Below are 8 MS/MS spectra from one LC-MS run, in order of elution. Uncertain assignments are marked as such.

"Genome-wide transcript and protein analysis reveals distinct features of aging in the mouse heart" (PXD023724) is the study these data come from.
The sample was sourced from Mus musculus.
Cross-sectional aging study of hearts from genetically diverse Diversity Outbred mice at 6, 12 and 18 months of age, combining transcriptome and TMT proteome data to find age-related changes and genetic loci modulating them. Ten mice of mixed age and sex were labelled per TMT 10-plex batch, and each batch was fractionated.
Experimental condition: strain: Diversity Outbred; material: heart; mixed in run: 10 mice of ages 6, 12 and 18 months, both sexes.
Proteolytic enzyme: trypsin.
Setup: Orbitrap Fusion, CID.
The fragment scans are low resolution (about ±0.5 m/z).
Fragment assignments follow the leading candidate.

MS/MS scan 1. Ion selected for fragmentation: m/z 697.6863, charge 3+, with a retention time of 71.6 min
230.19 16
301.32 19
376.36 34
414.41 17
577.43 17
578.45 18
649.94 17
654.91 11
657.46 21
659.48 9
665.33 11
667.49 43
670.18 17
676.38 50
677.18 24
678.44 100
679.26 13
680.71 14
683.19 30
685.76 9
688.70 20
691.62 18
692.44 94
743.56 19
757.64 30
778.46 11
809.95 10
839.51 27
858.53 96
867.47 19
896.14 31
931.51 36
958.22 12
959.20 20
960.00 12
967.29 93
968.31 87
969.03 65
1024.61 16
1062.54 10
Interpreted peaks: nothing assigned
Rank 1: no confident match

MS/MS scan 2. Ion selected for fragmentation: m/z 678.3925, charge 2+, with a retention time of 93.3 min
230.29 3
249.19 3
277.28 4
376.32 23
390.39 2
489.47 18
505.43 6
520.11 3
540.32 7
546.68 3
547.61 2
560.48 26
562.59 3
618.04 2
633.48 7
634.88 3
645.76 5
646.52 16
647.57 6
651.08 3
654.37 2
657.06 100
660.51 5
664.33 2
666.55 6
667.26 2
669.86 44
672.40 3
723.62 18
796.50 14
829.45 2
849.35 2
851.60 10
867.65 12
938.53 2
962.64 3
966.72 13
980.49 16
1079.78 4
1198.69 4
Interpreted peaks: 376.32 = y1, 489.47 = y2, 560.48 = y3, 723.62 = y4, 851.60 = y5, 966.72 = y6, 1079.78 = y7, 277.28 = b2, 390.39 = b3, 505.43 = b4, 633.48 = b5, 796.50 = b6, 867.65 = b7, 980.49 = b8, 962.64 = b8-H2O, 249.19 = a2, 669.86 = prec-H2O^2
Rank 1: YLLDQYALK(+229.16)
Assignment confidence: 99%
Calculated mass: 1354.7699 Da; Intensity explained: 54%; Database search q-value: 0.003

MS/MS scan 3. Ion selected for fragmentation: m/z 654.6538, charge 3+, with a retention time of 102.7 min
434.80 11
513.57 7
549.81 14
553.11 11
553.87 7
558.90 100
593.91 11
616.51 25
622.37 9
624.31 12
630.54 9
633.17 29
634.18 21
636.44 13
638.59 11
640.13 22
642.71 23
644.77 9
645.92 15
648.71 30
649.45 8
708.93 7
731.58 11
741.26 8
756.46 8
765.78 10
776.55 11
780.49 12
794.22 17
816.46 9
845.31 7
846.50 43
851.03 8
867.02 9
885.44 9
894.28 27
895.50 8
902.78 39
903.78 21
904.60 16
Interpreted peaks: nothing assigned
Rank 1: no peptide assigned

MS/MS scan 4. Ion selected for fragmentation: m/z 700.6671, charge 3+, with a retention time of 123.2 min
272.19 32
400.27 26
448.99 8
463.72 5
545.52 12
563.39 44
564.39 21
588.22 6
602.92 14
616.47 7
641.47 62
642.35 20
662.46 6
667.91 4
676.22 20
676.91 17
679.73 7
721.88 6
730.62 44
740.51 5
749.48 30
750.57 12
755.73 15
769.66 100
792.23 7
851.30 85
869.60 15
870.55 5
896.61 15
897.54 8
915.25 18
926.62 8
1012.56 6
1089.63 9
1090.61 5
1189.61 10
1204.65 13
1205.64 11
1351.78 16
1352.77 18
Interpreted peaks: 272.19 = y2, 400.27 = y3, 563.39 = y4, 749.48 = y5, 896.61 = y6, 448.99 = y6^2, 588.22 = y8^2, 616.47 = y9^2, 730.62 = y11^2, 641.47 = b5, 869.60 = b7, 926.62 = b8, 463.72 = b8^2, 1089.63 = b9, 545.52 = b9^2, 1204.65 = b10, 602.92 = b10^2, 1351.78 = b11, 676.22 = b11^2, 769.66 = b12^2, 851.30 = b13^2, 915.25 = b14^2, 564.39 = y4 M+1, 642.35 = b5 M+1, 750.57 = y5 M+1, 870.55 = b7 M+1, 897.54 = y6 M+1, 1090.61 = b9 M+1, 1205.64 = b10 M+1
Rank 1: (+229.16)-PGDAAPMGYDFWYQPR
Assignment confidence: 99%
Calculated mass: 2098.9774 Da; Intensity explained: 87%; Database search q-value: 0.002

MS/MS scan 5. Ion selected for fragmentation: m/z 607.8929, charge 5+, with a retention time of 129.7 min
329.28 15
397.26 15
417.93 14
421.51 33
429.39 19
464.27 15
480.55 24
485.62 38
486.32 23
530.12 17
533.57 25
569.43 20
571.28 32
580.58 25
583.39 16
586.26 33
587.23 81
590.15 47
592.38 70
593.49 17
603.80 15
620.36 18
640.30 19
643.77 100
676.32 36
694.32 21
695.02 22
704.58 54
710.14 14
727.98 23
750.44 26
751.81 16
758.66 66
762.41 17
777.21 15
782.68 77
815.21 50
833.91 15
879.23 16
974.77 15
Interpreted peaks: 464.27 = y3, 592.38 = y4, 762.41 = y6, 643.77 = y10^2, 694.32 = y11^2, 758.66 = y12^2, 815.21 = y13^2, 879.23 = y14^2, 587.23 = b1, 533.57 = b5^2, 590.15 = b6^2, 640.30 = b7^2, 704.58 = b8^2, 593.49 = y4 M+1
Rank 1: (+229.16)-K(+229.16)M(+15.99)ESDLTQLQTEVEEAVQEC(+57.02)R with a calcium ion in place of two protons (+37.947 Da); the site is not settled
Assignment confidence: 90%

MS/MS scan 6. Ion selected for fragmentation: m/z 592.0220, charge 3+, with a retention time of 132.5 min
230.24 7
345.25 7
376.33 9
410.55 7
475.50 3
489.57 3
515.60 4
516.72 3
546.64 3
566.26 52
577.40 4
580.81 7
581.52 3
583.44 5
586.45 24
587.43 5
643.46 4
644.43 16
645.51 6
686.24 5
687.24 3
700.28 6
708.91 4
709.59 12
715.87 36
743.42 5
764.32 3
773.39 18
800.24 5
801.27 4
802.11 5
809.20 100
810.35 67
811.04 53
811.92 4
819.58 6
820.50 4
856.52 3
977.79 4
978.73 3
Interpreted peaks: nothing assigned
Rank 1: no peptide assigned

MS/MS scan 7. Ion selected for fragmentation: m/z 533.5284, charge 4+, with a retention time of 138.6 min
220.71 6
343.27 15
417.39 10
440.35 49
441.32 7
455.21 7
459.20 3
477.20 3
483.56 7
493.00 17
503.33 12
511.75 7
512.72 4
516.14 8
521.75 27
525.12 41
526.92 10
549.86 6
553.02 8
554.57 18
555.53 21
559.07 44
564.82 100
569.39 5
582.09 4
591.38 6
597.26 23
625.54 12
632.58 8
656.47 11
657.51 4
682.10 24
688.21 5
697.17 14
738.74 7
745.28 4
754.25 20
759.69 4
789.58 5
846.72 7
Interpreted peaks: 569.39 = y5, 656.47 = y6, 525.12 = y9^2, 582.09 = y10^2, 632.58 = y11^2, 697.17 = y12^2, 754.25 = y13^2, 789.58 = y14^2, 554.57 = b3, 682.10 = b10^2, 738.74 = b11^2, 343.27 = y3 or b1, 440.35 = y4 or b2, 625.54 = b4 or b9^2, 657.51 = y6 M+1
Rank 1: (+229.16)-LPNANETLELLSEPPAR plus a calcium ion in place of two protons (+37.947 Da), site not determined
Assignment confidence: 90%

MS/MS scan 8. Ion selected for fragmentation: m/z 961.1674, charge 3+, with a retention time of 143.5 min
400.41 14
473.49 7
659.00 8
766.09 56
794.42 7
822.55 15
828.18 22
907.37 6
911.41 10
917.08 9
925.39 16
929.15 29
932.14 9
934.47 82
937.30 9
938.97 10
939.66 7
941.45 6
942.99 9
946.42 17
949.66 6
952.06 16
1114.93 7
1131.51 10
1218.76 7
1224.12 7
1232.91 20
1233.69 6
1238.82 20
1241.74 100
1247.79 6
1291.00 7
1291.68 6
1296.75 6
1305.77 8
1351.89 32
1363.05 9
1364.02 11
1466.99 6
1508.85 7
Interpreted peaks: 1238.82 = y11, 1351.89 = y12, 1466.99 = y13, 1241.74 = y23^2, 400.41 = b2, 659.00 = b11^2, 766.09 = b13^2, 1305.77 = b23^2, 1232.91 = y23-H2O^2, 1296.75 = b23-H2O^2, 822.55 = b6 or b14^2
Rank 1: (+229.16)-AVPPNNSNAAEVDLPTEELQGLVPR plus a sodium ion in place of a proton (+21.982 Da), site not determined
Assignment confidence: 40%